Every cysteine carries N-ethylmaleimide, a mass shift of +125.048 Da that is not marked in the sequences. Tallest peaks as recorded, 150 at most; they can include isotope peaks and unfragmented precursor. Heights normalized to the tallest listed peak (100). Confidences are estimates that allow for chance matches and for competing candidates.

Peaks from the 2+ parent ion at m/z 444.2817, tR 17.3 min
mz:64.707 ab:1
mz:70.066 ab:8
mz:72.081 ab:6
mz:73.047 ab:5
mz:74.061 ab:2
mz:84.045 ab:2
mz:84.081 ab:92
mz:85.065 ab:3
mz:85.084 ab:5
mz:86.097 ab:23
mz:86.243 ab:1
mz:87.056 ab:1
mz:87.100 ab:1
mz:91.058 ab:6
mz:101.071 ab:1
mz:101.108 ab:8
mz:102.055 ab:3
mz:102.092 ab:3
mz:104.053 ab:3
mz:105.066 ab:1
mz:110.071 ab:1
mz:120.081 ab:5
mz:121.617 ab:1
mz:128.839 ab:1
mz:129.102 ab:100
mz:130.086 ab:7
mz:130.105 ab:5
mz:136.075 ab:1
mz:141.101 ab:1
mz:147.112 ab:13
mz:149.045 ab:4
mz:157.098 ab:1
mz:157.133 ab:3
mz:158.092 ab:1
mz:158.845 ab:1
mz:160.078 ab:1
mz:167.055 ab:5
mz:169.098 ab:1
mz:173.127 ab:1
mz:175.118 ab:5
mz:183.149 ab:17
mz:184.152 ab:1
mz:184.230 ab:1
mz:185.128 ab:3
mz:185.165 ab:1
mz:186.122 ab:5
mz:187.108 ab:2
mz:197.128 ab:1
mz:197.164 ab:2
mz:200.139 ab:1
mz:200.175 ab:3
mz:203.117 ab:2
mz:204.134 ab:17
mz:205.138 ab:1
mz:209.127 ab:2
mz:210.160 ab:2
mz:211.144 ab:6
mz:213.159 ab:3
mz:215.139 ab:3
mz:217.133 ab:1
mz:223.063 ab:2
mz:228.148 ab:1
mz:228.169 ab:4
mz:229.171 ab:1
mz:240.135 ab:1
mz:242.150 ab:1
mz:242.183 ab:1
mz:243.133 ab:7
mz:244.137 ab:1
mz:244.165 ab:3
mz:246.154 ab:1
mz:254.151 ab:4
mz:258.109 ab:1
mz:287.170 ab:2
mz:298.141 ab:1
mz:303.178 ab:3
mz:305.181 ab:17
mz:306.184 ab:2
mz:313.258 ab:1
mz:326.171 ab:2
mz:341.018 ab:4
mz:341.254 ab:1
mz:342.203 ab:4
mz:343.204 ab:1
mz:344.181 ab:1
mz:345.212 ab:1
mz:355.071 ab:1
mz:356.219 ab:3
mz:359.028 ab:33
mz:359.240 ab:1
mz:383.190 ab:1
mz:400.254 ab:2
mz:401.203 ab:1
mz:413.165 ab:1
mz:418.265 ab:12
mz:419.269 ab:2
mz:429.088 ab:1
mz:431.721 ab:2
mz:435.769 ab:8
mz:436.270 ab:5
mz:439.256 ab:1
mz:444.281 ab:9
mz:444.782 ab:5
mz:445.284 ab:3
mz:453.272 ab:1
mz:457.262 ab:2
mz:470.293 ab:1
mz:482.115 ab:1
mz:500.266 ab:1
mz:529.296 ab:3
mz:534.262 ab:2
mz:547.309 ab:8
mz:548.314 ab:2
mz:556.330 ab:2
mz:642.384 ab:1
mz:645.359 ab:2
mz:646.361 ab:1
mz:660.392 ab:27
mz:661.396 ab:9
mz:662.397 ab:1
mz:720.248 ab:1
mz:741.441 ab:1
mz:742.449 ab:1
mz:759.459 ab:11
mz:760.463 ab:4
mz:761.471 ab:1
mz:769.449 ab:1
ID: KVLELTGK
Posterior probability: 99%
Not ruled out: nothing close
Modified residues: none; Calculated monoisotopic mass: 886.5488 Da; Error: +0.1 ppm; Explained intensity: 71%; Bond coverage: 7 of 7; Order not shown by the fragments: none
Assigned peaks: [(72.081, "immonium V"), (74.061, "immonium T"), (84.045, "immonium E-H2O"), (84.081, "immonium K-NH3"), (85.084, "immonium K-NH3 13C"), (86.097, "immonium L/I"), (87.100, "immonium L/I 13C"), (101.108, "a1"), (102.055, "immonium E"), (129.102, "y1-H2O"), (130.086, "y1-NH3"), (130.105, "y1-H2O 13C"), (147.112, "y1"), (186.122, "y2-H2O"), (187.108, "y2-NH3"), (200.175, "a2"), (204.134, "y2"), (205.138, "y2 13C"), (210.160, "b2-H2O"), (211.144, "b2-NH3"), (228.169, "b2"), (229.171, "b2 13C"), (287.170, "y3-H2O"), (305.181, "y3"), (306.184, "y3 13C"), (313.258, "a3"), (326.171, "int(ELT-H2O)"), (341.254, "b3"), (342.203, "int(VLE)"), (343.204, "int(VLE) 13C"), (344.181, "int(ELT)"), (356.219, "int(LEL)"), (400.254, "y4-H2O"), (401.203, "int(ELTG)"), (418.265, "y4"), (419.269, "y4 13C"), (435.769, "p-NH3 2+"), (436.270, "p-NH3 2+ 13C"), (444.281, "p 2+"), (444.782, "p 2+ 13C"), (445.284, "p 2+ 13C2"), (453.272, "b4-NH3"), (457.262, "int(LELT)"), (470.293, "b4"), (529.296, "y5-H2O"), (547.309, "y5"), (548.314, "y5 13C"), (642.384, "y6-H2O"), (660.392, "y6"), (661.396, "y6 13C"), (662.397, "y6 13C2"), (759.459, "y7"), (760.463, "y7 13C"), (761.471, "y7 13C2")]

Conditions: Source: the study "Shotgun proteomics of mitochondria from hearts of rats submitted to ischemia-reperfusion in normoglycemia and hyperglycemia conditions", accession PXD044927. This one is from Rattus norvegicus. Recorded for this sample: material: cardiac mitochondria; treatment: ex vivo ischemia-reperfusion; medium: hyperglycemic Krebs-Henseleit buffer. Proteolysis was carried out with trypsin. Note that the instrument was Q Exactive HF.